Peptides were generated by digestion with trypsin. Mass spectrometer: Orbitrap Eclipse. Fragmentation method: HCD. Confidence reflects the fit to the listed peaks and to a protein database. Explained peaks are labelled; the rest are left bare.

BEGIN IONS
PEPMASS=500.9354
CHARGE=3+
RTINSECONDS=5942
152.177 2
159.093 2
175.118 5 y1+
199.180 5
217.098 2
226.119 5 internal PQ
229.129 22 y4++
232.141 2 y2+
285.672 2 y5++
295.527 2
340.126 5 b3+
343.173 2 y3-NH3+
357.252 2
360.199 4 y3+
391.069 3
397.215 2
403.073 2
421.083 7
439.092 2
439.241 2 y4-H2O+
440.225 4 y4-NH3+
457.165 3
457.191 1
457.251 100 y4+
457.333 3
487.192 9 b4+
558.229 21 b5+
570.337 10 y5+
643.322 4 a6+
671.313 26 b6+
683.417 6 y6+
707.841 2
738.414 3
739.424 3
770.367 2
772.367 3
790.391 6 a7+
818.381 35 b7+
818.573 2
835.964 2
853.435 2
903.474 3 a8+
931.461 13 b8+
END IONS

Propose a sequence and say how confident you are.
DSHFAIFIIPQGR, probability 99%